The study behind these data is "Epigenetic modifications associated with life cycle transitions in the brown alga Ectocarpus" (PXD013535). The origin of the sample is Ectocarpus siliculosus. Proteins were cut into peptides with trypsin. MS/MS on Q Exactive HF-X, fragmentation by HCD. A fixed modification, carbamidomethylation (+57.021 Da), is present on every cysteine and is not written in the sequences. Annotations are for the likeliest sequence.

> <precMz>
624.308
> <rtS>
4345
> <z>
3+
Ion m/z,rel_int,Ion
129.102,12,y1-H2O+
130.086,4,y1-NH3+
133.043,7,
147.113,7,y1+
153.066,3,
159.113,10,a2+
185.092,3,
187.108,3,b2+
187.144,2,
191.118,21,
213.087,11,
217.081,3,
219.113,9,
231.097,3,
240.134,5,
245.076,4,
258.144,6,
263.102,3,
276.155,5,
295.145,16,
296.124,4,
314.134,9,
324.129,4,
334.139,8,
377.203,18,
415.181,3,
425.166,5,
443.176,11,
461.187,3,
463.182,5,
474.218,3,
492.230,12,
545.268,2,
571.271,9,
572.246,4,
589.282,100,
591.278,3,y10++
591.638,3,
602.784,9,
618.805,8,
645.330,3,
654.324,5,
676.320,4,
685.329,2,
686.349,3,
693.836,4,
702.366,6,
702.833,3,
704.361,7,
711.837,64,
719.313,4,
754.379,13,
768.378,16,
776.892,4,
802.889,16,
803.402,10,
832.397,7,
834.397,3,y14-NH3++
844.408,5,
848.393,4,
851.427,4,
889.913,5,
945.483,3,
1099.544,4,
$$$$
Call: SVELFNELAEDADKYK
Assignment confidence: low, 60%
Apparently also in the isolation window: AFDEKLFTFHADICTLPDTEK [z=4] - 219.113 [b2+], 276.155 [y2+], 334.139 [b3+], 377.203 [y3+], 463.182 [b4+], 492.230 [y4+], 589.282 [y5+], 702.366 [y6+], 704.361 [b6+], 851.427 [b7+], 1099.544 [b9+]